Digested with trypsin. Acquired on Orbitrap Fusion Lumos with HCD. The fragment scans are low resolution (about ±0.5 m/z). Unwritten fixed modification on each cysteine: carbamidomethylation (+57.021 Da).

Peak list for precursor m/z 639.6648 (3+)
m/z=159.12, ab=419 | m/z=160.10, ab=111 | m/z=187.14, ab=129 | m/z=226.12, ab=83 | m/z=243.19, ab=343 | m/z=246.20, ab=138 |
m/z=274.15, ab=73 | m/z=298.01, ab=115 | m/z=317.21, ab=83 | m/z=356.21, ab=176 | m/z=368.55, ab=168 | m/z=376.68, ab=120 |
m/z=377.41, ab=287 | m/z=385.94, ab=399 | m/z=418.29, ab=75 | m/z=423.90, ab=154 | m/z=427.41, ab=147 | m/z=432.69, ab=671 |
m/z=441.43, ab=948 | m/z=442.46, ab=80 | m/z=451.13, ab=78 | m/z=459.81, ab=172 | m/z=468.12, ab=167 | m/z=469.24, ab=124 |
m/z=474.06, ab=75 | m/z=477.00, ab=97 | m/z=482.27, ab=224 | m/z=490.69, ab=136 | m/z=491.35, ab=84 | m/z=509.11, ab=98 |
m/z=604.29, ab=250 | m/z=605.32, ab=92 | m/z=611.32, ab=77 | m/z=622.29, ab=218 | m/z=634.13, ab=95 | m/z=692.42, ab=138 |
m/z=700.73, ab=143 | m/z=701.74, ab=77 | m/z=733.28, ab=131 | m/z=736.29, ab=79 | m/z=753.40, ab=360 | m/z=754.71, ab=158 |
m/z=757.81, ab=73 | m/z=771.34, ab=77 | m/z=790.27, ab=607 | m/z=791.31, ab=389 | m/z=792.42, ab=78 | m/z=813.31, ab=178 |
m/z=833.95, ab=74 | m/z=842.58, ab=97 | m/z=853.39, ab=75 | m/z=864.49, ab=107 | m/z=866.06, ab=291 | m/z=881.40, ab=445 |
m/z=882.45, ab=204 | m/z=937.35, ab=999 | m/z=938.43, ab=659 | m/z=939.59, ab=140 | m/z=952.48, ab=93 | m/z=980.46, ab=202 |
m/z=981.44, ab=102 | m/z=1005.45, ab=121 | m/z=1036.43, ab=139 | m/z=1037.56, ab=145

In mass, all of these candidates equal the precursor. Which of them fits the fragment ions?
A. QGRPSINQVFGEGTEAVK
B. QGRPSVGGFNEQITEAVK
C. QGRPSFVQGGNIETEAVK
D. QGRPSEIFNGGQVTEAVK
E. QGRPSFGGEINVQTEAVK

A
b and y ion matches: 18 for A, 6 for B, 8 for C, 6 for D and 7 for E.

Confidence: very strong, 99%
Assigned peaks: y9 = 937.35; b8 2+ = 441.43; y9 isotope = 938.43; y8 = 790.27; b8 = 881.40; y3 2+ = 159.12; y8 isotope = 791.31; b7 = 753.40; b7 2+ = 377.41; y6 = 604.29; b6-NH3 = 622.29; b8 isotope = 882.45; b9 = 980.46; y10 = 1036.43; y2 = 246.20; b9 2+ = 490.69; y7 = 733.28; b9 isotope = 981.44; y6 isotope = 605.32; y3 = 317.21; a6 = 611.32; a8 = 853.39; y5 2+ = 274.15